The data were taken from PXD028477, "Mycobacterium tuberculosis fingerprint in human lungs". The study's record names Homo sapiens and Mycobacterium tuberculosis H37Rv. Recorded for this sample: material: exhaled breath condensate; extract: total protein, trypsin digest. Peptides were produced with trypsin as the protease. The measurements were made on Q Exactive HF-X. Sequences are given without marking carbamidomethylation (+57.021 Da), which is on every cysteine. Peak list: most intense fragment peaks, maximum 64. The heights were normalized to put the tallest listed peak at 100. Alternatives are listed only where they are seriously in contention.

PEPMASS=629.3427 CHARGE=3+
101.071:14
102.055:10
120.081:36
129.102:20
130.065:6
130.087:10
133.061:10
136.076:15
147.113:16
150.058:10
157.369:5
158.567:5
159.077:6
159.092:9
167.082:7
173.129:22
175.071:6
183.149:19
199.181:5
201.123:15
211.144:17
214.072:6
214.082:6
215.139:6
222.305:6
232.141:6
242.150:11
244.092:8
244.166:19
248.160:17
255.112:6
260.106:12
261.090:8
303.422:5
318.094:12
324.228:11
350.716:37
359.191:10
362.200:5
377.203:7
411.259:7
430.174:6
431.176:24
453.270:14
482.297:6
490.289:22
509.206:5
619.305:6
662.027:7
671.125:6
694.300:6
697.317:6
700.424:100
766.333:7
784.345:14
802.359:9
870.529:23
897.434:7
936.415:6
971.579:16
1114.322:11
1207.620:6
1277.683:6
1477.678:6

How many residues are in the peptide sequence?
19 amino acid residues.

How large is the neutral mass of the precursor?
1885.006 Da, where the mass equals 3 times (m/z − 1.00728).

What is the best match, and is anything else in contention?
LSDDLGGGSLTGLPIIETK, probability 99%

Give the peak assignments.
147.113	y1
248.160	y2
377.203	y3
490.289	y4
700.424	y6
350.716	y6++
870.529	y8
971.579	y9
201.123	b2
431.176	b4
802.359	b9
129.102	y1-H2O
130.087	y1-NH3
359.191	y3-H2O
697.317	b8-H2O
784.345	b9-H2O
897.434	b10-H2O
173.129	a2
159.077	internal-TG
183.149	internal-LP-CO
211.144	internal-LP
215.139	internal-LT
318.094	internal-SDD
324.228	internal-LPI
453.270	internal-PIIE
102.055	immonium E